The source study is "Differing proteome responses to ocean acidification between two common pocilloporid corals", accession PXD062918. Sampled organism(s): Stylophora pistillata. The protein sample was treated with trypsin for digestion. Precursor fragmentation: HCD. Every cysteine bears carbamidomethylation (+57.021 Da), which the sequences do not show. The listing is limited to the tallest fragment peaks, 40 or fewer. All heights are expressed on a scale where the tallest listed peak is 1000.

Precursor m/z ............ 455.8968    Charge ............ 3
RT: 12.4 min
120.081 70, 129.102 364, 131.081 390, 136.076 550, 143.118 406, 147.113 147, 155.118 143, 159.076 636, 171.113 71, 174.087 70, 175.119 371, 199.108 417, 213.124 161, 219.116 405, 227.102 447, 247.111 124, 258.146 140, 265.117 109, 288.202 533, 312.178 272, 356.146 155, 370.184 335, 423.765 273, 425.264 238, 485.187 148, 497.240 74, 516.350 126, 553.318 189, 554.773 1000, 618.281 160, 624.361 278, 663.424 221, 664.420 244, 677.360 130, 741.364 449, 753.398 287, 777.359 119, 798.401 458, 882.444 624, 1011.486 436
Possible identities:
1. SAVPEEEAQIHR - confident, 99%
Modified residues: none
Theoretical neutral mass: 1364.6684 Da
Bond coverage: 10 of 11
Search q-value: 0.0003
Protein: Small ribosomal subunit protein uS10 (Rps20, A0A2B4S938)
Protein positions: 8-19
Species: Stylophora pistillata
Neutral mass: 1364.669 Da
Residues whose order the peaks leave open: S1-A2
Fragment assignments:
- 131.081: a2
- 143.118: int AV-CO
- 159.076: b2
- 171.113: int AV
- 175.119: y1
- 199.108: int PE-CO
- 227.102: int PE
- 258.146: b3
- 312.178: y2
- 356.146: int PEE
- 370.184: y9(3+)
- 425.264: y3
- 485.187: int PEEE
- 497.240: y8-H2O(2+)
- 553.318: y4
- 554.773: y9(2+)
- 624.361: y5
- 753.398: y6
- 882.444: y7
- 1011.486: y8